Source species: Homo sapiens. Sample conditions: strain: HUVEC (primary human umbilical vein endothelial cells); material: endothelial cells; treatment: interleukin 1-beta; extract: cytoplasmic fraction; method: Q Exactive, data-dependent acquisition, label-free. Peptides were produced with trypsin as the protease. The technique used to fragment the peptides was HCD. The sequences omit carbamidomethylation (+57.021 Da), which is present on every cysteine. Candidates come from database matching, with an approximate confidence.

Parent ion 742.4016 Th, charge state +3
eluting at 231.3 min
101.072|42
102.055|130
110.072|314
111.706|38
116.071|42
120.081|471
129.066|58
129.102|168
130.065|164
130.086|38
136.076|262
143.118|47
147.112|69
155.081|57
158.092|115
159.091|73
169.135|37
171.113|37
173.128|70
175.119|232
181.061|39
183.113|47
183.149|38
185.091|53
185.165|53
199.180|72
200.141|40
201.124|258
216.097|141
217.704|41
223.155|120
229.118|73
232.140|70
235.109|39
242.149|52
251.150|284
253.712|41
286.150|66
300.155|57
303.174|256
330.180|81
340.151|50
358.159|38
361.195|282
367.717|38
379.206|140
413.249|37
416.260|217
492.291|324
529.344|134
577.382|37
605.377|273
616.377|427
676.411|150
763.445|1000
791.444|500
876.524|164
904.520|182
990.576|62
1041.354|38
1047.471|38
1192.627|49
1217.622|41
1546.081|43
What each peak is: 175.119 is y1 +R | 232.140 is y2 +G | 303.174 is y3 +A | 416.260 is y4 +I | 529.344 is y5 +L | 616.377 is y6 +S | 763.445 is y7 +F | 876.524 is y8 +I | 990.576 is y9 +N | 1192.627 is y11 +DS | 251.150 is b2 +HL | 379.206 is b3 +Q | 492.291 is b4 +L | 605.377 is b5 +L | 676.411 is b6 +A | 791.444 is b7 +D | 904.520 is b8 +L | 158.092 is y1-NH3 | 286.150 is y3-NH3 | 361.195 is b3-H2O | 1217.622 is b11-H2O | 223.155 is a2 | 577.382 is a5 | 129.066 is internal AG | 173.128 is internal SL-CO | 183.113 is internal SL-H2O | 201.124 is internal SL | 229.118 is internal DL | 235.109 is internal FS | 242.149 is internal LQ | 300.155 is internal LAD | 340.151 is internal DLE-H2O | 358.159 is internal DLE | 101.072 is Imm-Q | 102.055 is Imm-E | 110.072 is Imm-H | 120.081 is Imm-F
Possible peptides:
  HLQLLADLEDSNIFSLIAGR [0.99]
Formula: C99H161N27O31
Cleavages seen: 17 of 19